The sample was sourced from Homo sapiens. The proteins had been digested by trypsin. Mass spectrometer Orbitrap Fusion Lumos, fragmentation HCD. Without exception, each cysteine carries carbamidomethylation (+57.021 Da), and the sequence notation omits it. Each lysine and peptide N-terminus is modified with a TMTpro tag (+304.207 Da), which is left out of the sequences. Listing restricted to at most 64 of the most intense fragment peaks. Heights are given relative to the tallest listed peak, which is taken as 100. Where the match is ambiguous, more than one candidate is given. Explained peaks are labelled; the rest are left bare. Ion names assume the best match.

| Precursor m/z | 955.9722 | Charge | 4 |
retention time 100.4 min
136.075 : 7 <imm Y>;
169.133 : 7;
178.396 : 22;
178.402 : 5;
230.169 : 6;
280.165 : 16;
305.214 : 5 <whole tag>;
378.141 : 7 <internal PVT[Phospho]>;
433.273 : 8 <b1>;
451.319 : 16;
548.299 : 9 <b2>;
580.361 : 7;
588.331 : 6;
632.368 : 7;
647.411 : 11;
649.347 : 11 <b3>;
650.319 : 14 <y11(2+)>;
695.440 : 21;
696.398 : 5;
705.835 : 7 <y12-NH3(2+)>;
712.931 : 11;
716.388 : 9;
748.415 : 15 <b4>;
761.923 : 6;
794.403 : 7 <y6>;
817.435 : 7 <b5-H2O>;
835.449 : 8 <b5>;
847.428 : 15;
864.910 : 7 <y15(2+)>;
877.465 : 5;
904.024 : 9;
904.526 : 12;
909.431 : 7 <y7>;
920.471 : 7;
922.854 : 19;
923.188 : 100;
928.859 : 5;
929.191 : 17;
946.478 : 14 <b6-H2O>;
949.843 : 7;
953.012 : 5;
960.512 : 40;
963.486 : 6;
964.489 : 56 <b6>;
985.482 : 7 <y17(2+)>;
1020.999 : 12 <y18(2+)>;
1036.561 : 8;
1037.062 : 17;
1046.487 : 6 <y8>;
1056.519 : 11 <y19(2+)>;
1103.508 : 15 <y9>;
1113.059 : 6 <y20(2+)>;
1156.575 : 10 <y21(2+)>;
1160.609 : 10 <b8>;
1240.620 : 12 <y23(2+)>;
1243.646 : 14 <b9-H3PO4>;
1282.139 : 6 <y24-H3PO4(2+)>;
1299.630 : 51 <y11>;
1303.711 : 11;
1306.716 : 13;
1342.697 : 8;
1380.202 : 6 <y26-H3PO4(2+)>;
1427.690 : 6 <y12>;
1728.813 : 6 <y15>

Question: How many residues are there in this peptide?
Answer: Length: 32 residues.

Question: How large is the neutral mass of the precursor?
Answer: Neutral mass = 4 × (m/z − 1.00728) = 3819.860 Da.

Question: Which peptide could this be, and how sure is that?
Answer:
* QDTVSEPVT[Phospho]PASLAALQSDVQPVGHDYVEEVR - confident

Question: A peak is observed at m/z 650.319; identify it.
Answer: m/z 650.319 is labelled y11(2+), which refers to the last 11 residues (PVGHDYVEEVR), charge 2+.

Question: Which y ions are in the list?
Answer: y6, y7, y8, y9, y11, y12, y15, y17, y18, y19, y20, y21 and y23.

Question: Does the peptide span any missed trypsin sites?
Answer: None.

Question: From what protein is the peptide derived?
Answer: Zinc finger RNA-binding protein (ZFR, Q96KR1), residues 542 to 573.